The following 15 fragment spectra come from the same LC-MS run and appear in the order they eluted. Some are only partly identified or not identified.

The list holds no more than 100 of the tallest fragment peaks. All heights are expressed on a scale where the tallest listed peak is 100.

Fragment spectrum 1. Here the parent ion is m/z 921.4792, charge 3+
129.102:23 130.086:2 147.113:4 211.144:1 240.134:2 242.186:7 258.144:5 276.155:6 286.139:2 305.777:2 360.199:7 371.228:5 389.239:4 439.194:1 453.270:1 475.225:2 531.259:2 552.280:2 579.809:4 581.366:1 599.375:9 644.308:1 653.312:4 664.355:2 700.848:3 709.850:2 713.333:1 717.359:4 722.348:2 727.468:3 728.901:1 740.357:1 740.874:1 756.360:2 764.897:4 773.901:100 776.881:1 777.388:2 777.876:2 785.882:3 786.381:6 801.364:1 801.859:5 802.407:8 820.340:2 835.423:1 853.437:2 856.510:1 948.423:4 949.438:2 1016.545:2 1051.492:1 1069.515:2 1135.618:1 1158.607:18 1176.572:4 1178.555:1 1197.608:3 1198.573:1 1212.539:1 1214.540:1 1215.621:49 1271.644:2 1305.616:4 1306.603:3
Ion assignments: nothing assigned
Interpretation: unknown

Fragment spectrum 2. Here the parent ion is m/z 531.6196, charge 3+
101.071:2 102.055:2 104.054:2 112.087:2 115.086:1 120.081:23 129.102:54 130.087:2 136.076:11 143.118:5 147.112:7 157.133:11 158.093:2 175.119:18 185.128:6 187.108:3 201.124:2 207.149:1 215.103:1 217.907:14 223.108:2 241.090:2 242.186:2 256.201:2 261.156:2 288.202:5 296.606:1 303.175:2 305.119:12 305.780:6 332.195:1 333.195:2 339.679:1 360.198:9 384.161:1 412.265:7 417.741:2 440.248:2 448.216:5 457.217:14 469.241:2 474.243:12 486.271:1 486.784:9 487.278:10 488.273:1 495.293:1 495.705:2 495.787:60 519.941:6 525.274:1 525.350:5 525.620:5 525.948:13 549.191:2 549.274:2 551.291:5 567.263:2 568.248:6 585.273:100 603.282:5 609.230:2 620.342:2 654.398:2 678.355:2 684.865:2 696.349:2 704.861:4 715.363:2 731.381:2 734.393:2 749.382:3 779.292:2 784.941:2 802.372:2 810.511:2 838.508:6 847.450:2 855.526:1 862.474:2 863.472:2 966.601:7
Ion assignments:
  175.12 y1 +R
  303.18 y3 +GA
  360.20 y4 +G
  474.24 y5 +N
  603.28 y6 +E
  731.38 y7 +K
  704.86 y13 2+
  185.13 b2 +LA
  412.27 b4 +AR
  525.35 b5 +L
  678.36 b6 +E(+23.96)
  339.68 b6 2+
  749.38 b7 +A
  862.47 b8 +L
  495.79 b9 2+ +K
  158.09 y1-NH3
  457.22 y5-NH3
  585.27 y6-H2O
  696.35 y13-NH3 2+
  486.78 b9-H2O 2+
  487.28 b9-NH3 2+
  157.13 a2
  525.62 parent-H2O 3+
  525.95 parent-NH3 3+
  242.19 internal-LK
  102.06 immonium E
  112.09 immonium R-NH3
Interpretation: LAARLEALKENGGAR, carrying an aluminium ion in place of three protons (+23.958 Da) at an undetermined site
Confidence: 0.90
Protein match: Apolipoprotein A-I (APOA1, P02647) | Protein positions: 198-212

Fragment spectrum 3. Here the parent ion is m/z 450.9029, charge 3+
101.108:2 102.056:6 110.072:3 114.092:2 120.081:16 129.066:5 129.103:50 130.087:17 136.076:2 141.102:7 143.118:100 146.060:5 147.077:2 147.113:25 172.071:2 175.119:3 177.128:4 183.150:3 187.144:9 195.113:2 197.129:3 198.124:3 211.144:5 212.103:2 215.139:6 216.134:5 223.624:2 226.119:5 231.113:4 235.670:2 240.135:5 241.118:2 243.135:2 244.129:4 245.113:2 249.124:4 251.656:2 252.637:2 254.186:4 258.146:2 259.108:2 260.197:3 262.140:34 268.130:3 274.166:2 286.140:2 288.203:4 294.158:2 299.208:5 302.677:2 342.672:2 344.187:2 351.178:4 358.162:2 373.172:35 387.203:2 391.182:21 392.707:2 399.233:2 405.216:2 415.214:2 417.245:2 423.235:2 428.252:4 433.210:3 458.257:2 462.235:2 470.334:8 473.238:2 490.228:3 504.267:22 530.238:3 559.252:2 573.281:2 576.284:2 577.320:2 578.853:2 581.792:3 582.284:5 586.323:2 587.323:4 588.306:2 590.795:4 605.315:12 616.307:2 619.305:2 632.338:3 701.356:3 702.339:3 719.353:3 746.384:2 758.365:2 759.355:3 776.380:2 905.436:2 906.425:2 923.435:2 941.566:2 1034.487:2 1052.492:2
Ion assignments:
  147.11 y1 +K
  262.14 y2 +D
  391.18 y3 +E
  504.27 y4 +L
  252.64 y4 2+
  605.32 y5 +T
  719.35 y6 +N
  776.38 y7 +G
  1052.49 y9 +EF
  590.80 y10 2+ +K
  299.21 b2 +(+57.02)-LK
  428.25 b3 +E
  632.34 b5 +FG
  746.38 b6 +N
  129.10 y1-H2O
  130.09 y1-NH3
  244.13 y2-H2O
  245.11 y2-NH3
  373.17 y3-H2O
  294.16 y5-H2O 2+
  351.18 y6-H2O 2+
  758.37 y7-H2O
  759.36 y7-NH3
  905.44 y8-H2O
  906.43 y8-NH3
  1034.49 y9-H2O
  581.79 y10-H2O 2+
  582.28 y10-NH3 2+
  141.10 b2-H2O 2+
  415.21 b7-H2O 2+
  143.12 a1
  172.07 internal-GN
  187.14 internal-TL-CO
  197.13 internal-TL-H2O
  215.14 internal-TL
  240.14 internal-KE-H2O
  243.14 internal-LE
  258.15 internal-KE
  358.16 internal-LED
  387.20 internal-KEF-H2O
  405.22 internal-KEF
  462.24 internal-KEFG
  101.11 immonium K
  102.06 immonium E
  120.08 immonium F
Interpretation: (+57.02)-LKEFGNTLEDK
Confidence: 0.70
Competing matches: LK(+57.02)EFGNTLEDK (prob. 0.05)

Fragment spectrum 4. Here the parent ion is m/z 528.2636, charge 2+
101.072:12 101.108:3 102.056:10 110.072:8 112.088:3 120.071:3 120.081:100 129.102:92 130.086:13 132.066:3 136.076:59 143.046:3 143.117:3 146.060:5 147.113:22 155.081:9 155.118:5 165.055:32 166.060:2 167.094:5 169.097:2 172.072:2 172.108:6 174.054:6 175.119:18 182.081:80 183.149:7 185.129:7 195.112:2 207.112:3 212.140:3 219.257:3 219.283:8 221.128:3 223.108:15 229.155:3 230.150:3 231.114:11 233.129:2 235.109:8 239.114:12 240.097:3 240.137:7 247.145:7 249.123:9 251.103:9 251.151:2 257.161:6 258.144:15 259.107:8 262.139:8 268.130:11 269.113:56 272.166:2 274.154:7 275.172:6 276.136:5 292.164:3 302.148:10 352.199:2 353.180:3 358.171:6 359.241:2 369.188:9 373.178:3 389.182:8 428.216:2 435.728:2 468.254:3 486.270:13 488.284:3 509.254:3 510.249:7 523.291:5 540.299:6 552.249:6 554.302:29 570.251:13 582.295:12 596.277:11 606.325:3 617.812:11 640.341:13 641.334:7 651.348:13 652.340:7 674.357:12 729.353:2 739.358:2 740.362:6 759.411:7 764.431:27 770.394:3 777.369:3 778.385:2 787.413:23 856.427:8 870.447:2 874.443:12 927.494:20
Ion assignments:
  182.08 y1 +Y
  269.11 y2 +S
  570.25 y5 +PGF
  230.15 b2 +KT
  486.27 b5 +GQA
  292.16 b6 2+ +P
  640.34 b7 +G
  787.41 b8 +F
  874.44 b9 +S
  251.10 y2-H2O
  552.25 y5-H2O
  212.14 b2-H2O
  468.25 b5-H2O
  770.39 b8-NH3
  856.43 b9-H2O
  101.11 a1
  759.41 a8
  302.15 internal-PGF
  358.17 internal-TGQA
  389.18 internal-PGFS
  101.07 immonium Q
  120.08 immonium F
  136.08 immonium Y
Interpretation: KTGQAPGFSY
Confidence: 0.99
Share of listed intensity explained: 41% | Protein match: Cytochrome c (CYCS, P62894) | Protein positions: 40-49

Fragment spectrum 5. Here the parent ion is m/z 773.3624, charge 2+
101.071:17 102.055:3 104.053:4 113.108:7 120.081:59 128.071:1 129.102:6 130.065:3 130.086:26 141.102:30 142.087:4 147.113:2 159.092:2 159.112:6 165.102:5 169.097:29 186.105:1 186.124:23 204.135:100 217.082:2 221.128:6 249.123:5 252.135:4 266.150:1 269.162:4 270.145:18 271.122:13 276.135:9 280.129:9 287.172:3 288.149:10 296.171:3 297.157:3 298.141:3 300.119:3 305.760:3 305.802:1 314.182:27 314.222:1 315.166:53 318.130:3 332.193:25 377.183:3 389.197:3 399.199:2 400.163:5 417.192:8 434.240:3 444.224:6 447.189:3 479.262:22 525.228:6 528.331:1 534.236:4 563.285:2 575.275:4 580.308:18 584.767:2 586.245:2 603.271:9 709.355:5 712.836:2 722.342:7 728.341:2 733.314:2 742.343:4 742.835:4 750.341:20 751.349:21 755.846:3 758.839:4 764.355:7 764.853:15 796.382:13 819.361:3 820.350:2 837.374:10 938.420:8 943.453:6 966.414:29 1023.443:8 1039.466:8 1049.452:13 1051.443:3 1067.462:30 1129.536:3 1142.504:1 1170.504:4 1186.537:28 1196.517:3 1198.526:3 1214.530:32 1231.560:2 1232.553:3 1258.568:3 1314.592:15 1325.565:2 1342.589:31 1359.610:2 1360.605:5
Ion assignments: nothing assigned
Interpretation: unidentified

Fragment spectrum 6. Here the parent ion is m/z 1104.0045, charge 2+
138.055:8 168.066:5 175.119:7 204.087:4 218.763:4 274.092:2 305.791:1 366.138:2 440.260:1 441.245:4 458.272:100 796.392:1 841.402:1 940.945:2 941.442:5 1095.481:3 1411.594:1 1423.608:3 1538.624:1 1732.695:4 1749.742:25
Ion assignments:
  175.12 y1 +R
  458.27 y4 +PSV
  1411.59 y11
  940.95 y15 2+
  796.39 b7
  1749.74 b14
  440.26 y4-H2O
  441.25 y4-NH3
  1732.70 b14-NH3
  1095.48 parent-NH3 2+
Interpretation: NPDAEIRPWC(+57.02)YTMDPSVR
Confidence: 0.60

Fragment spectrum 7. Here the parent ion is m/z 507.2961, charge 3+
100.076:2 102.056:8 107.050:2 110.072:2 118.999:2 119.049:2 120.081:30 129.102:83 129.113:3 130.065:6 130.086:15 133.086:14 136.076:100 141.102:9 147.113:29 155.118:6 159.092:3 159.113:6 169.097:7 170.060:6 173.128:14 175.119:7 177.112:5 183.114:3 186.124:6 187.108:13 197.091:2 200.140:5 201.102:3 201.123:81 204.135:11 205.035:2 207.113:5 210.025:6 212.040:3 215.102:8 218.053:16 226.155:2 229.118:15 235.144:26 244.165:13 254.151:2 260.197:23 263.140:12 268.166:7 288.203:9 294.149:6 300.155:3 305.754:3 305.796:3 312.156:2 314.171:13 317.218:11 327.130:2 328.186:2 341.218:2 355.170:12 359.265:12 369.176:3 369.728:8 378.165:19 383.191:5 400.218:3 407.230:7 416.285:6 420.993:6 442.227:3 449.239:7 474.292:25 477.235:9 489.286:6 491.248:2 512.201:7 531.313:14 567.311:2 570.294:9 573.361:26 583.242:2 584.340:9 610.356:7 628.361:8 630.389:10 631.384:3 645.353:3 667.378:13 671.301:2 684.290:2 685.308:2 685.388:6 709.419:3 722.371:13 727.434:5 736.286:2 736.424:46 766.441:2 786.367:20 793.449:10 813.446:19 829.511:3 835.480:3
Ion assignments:
  147.11 y1 +K
  260.20 y2 +L
  359.27 y3 +V
  474.29 y4 +D
  573.36 y5 +V
  736.42 y6 +Y
  400.22 b3 +(+57.02)-VKD
  584.34 b5 +LA
  685.39 b6 +T
  130.09 y1-NH3
  268.17 b2-NH3
  383.19 b3-NH3
  567.31 b5-NH3
  667.38 b6-H2O
  766.44 b7-H2O
  129.10 a1
  300.16 internal-DLA
  314.17 internal-VDV
  328.19 internal-DVL
  378.17 internal-YVD
  477.24 internal-VYVD
  136.08 immonium Y
Interpretation: (+57.02)-VKDLATVYVDVLK
Confidence: 0.50
Competing matches: VK(+57.02)DLATVYVDVLK (prob. 0.20)

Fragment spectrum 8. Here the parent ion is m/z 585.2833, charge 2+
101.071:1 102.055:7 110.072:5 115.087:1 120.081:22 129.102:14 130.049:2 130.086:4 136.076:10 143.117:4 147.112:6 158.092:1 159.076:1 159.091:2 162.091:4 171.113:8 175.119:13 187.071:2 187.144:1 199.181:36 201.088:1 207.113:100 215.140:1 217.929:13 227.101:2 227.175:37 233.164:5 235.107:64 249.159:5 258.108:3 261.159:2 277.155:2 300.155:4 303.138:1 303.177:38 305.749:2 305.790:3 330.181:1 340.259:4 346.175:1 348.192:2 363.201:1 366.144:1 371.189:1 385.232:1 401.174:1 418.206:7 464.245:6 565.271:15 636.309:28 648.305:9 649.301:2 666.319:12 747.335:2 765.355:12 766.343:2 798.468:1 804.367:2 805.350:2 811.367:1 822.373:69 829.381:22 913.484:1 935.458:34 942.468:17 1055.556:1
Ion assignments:
  175.12 y1 +R
  303.18 y3 +GA
  418.21 y4 +D
  565.27 y5 +F
  636.31 y6 +A
  765.36 y7 +E
  822.37 y8 +G
  935.46 y9 +L
  235.11 b2 +SF
  348.19 b3 +L
  158.09 y1-NH3
  401.17 y4-NH3
  747.34 y7-H2O
  804.37 y8-H2O
  805.35 y8-NH3
  330.18 b3-H2O
  207.11 a2
  143.12 internal-LG-CO
  159.08 internal-GE-CO
  171.11 internal-LG
  187.07 internal-GE
  201.09 internal-EA
  233.16 internal-FL-CO
  258.11 internal-GEA
  261.16 internal-FL
  300.16 internal-LGE
  371.19 internal-LGEA
  102.06 immonium E
  120.08 immonium F
Interpretation: SFLGEAFDGAR
Confidence: 0.99
Share of listed intensity explained: 66%

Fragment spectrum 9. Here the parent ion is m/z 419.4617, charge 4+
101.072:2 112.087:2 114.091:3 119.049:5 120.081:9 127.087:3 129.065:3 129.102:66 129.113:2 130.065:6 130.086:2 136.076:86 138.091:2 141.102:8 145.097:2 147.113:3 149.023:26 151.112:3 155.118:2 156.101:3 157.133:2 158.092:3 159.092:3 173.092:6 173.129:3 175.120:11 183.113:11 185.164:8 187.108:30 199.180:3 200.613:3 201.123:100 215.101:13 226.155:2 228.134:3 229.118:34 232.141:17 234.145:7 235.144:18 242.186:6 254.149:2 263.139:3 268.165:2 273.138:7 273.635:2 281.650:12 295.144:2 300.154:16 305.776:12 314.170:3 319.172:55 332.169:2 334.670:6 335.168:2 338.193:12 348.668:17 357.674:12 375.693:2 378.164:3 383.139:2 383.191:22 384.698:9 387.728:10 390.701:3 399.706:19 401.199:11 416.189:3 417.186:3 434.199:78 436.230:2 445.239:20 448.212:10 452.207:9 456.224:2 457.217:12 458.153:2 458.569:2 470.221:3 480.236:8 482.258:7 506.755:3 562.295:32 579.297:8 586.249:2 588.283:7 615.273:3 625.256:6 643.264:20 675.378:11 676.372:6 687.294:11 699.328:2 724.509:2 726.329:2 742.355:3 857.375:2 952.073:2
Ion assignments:
  175.12 y1 +R
  232.14 y2 +G
  319.17 y3 +S
  434.20 y4 +D
  562.30 y5 +K
  281.65 y5 2+
  675.38 y6 +L
  338.19 y6 2+
  387.73 y7 2+ +V
  457.22 y8 2+ +D(+23.96)
  506.76 y9 2+ +V
  588.28 y10 2+ +Y
  229.12 b2 +DL
  300.15 b3 +A
  401.20 b4 +T
  158.09 y1-NH3
  416.19 y4-H2O
  273.14 y5-NH3 2+
  448.21 y8-H2O 2+
  383.19 b4-H2O
  482.26 b5-H2O
  742.36 b14-NH3 2+
  201.12 a2
  145.10 internal-AT-CO
  173.09 internal-AT
  235.14 internal-VY-CO
  242.19 internal-LK
  263.14 internal-VY
  480.24 internal-D(+23.96)VLK
  112.09 immonium R-NH3
  129.11 immonium R
  136.08 immonium Y
Interpretation: DLATVYVDVLKDSGR + an aluminium ion in place of three protons (+23.958 Da) (site open)
Confidence: 0.90
Protein match: Apolipoprotein A-I (APOA1, P02647) | Protein positions: 37-51

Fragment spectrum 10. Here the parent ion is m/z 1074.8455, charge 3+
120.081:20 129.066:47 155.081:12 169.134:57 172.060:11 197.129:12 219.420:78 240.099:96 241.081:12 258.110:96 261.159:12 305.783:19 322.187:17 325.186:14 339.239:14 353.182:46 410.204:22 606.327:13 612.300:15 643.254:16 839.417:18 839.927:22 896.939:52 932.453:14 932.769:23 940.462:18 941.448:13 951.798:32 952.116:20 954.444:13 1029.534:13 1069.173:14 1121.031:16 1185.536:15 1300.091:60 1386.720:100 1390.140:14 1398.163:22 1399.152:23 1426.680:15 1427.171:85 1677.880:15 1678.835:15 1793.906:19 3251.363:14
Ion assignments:
  1678.84 y14
  839.93 y14 2+
  896.94 y15 2+ +N
  954.44 y16 2+ +D
  1121.03 y18 2+ +FW
  1185.54 y19 2+ +E
  1300.09 y21 2+ +TQ
  1398.16 y23 2+ +PV
  1426.68 y24 2+ +G
  258.11 b2 +EQ
  932.45 y8-NH3
  240.10 b2-H2O
  241.08 b2-NH3
  353.18 b3-H2O
  410.20 b4-H2O
  606.33 b6-H2O
  1069.17 parent-NH3 3+
  155.08 internal-GP
  169.13 internal-PV-CO
  197.13 internal-PV
  120.08 immonium F
Interpretation: EQLGPVTQEFWDNLEKETEGLRQ(+0.98)EMSK
Confidence: 0.60
Competing matches: EQLGPVTQEFWDN(+0.98)LEKETEGLRQEMSK (prob. 0.20)

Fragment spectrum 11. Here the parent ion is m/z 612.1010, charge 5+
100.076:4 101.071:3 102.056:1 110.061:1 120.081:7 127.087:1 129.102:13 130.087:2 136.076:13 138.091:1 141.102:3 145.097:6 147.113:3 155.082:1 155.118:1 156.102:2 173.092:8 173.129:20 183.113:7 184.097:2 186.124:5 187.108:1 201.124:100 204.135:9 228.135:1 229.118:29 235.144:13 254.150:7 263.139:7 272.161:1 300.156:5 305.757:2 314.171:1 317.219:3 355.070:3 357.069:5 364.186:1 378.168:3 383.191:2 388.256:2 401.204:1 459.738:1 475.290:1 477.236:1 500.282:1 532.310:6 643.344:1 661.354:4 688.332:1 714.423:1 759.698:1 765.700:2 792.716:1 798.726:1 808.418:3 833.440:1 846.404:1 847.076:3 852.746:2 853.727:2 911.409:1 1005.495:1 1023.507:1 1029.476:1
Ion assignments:
  147.11 y1 +K
  204.14 y2 +G
  317.22 y3 +L
  388.26 y4 +A
  475.29 y5 +S
  532.31 y6 +G
  661.35 y7 +E
  808.42 y8 +F
  1023.51 y10 +SQ
  765.70 y21 3+
  798.73 y22 3+ +V
  229.12 b2 +DL
  300.16 b3 +A
  401.20 b4 +T
  129.10 y1-H2O
  130.09 y1-NH3
  186.12 y2-H2O
  187.11 y2-NH3
  643.34 y7-H2O
  459.74 y9-H2O 2+
  1005.50 y10-H2O
  383.19 b4-H2O
  201.12 a2
  272.16 a3
  145.10 internal-AT-CO
  155.08 internal-AT-H2O
  173.09 internal-AT
  235.14 internal-VY-CO
  263.14 internal-VY
  364.19 internal-TVY
  378.17 internal-DYV
  101.07 immonium Q
  102.06 immonium E
  120.08 immonium F
  136.08 immonium Y
Interpretation: DLATVYVDVLKDSGRDYVSQFEGSALGK with an aluminium ion in place of three protons (+23.958 Da); the site is not settled
Confidence: 0.90
Protein match: Apolipoprotein A-I (APOA1, P02647) | Protein positions: 37-64

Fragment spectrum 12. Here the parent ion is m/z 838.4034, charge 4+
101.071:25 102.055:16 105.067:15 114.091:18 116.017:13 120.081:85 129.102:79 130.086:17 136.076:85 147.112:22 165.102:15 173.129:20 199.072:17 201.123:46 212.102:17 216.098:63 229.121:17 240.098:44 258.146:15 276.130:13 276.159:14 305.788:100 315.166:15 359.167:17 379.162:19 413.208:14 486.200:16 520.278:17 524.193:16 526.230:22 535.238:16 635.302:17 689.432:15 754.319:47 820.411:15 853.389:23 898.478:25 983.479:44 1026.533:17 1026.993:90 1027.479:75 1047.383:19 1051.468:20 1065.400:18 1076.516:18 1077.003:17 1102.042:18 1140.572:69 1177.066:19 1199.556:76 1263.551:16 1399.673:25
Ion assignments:
  147.11 y1 +K
  276.16 y2 +E
  520.28 y4 +LM
  635.30 y5 +D
  820.41 y7 +GK
  983.48 y8 +Y
  1399.67 y12
  1199.56 b10
  1026.99 b17 2+
  1076.52 b18 2+ +V
  129.10 y1-H2O
  130.09 y1-NH3
  258.15 y2-H2O
  754.32 b6-NH3
  853.39 b7-NH3
  535.24 b9-NH3 2+
  101.07 a1
  173.13 internal-SL-CO
  201.12 internal-SL
  216.10 internal-SQ
  315.17 internal-K(+57.02)E
  379.16 internal-SQY
  486.20 internal-EPC(+57.02)V
  526.23 internal-SQYF
  102.06 immonium E
  120.08 immonium F
  136.08 immonium Y
Interpretation: QAK(+57.02)EPC(+57.02)VESLVSQYFQTVTDYGKDLMEK
Confidence: 0.15
Competing matches: QAKE(+57.02)PC(+57.02)VESLVSQYFQTVTDYGKDLMEK (prob. 0.10); (+57.02)-QAKEPC(+57.02)VESLVSQYFQTVTDYGKDLMEK (prob. 0.10)

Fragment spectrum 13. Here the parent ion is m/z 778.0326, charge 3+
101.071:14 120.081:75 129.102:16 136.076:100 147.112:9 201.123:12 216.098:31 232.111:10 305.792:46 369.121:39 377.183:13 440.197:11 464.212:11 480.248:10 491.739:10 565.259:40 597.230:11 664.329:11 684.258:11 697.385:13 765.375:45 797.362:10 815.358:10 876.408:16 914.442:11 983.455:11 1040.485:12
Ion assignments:
  147.11 y1 +K
  464.21 y4 +D(-18.01)YG
  565.26 y5 +T
  664.33 y6 +V
  765.38 y7 +T
  815.36 b7
  129.10 y1-H2O
  876.41 y8-NH3
  369.12 b3-H2O
  597.23 b5-H2O
  684.26 b6-H2O
  983.46 b9-H2O
  201.12 internal-SL
  216.10 internal-SQ
  377.18 internal-FQT
  101.07 immonium Q
  120.08 immonium F
  136.08 immonium Y
Interpretation: EPC(+57.02)VESLVSQYFQTVTD(-18.01)YGK
Confidence: 0.35

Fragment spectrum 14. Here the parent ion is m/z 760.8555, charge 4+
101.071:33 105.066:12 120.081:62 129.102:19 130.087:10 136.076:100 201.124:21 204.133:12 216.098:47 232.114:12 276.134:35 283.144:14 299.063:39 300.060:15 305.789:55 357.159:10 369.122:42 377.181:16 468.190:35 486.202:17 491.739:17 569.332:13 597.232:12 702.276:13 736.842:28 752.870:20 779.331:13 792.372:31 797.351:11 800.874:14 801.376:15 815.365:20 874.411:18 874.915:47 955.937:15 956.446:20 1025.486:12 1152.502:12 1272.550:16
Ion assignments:
  801.38 y13 2+
  874.92 y14 2+ +F
  956.45 y15 2+ +Y
  486.20 b4
  702.28 b6 +ES
  815.37 b7 +L
  129.10 y1-H2O
  130.09 y1-NH3
  792.37 y13-H2O 2+
  369.12 b3-H2O
  468.19 b4-H2O
  597.23 b5-H2O
  797.35 b7-H2O
  201.12 internal-SL
  216.10 internal-SQ
  276.13 internal-FQ
  357.16 internal-PC(+57.02)V
  101.07 immonium Q
  120.08 immonium F
  136.08 immonium Y
Interpretation: EPC(+57.02)VESLVSQYFQTVTDYGK(+58.01)DLM(+15.99)EK
Confidence: 0.35

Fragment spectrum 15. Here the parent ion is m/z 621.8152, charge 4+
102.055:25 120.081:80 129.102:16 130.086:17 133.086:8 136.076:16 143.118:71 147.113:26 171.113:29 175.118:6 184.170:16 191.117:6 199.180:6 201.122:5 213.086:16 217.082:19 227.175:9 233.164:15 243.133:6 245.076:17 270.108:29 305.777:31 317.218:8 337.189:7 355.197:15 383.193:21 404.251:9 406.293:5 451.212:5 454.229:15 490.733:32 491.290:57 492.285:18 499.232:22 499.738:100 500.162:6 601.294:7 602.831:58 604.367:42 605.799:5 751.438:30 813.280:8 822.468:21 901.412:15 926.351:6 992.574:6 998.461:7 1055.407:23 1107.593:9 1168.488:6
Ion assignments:
  147.11 y1 +K
  317.22 y3 +GL
  404.25 y4 +S
  491.29 y5 +S
  604.37 y6 +I
  751.44 y7 +F
  822.47 y8 +A
  992.57 y10 +GL
  171.11 b2 +GI
  813.28 b8
  926.35 b9 +L
  1055.41 b10 +E
  1168.49 b11 +I
  129.10 y1-H2O
  130.09 y1-NH3
  143.12 a2
  199.18 internal-IL-CO
  201.12 internal-IS
  217.08 internal-SE
  227.18 internal-IL
  243.13 internal-LE
  245.08 internal-ED
  102.06 immonium E
  120.08 immonium F
Interpretation: GIETGSEDLEILPNGLAFISSGLK and an aluminium ion in place of three protons (+23.958 Da), position not fixed by the fragments
Confidence: 0.90
Protein match: Serum paraoxonase/arylesterase 1 (PON1, P27169) | Protein positions: 47-70

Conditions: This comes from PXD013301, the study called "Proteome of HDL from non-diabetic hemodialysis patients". Source species: Homo sapiens. The study characterises the protein composition of HDL particles isolated from plasma of non-diabetic hemodialysis patients and compares it with HDL from healthy potential kidney donors. Label-free quantification identifies HDL proteins that are more or less abundant in hemodialysis patients. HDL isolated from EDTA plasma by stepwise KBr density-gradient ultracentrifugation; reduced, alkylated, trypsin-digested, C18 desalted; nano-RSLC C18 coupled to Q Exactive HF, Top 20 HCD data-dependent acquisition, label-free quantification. Experimental condition: material: HDL from plasma; clinical group: healthy control (potential kidney donor). The sample was digested using trypsin.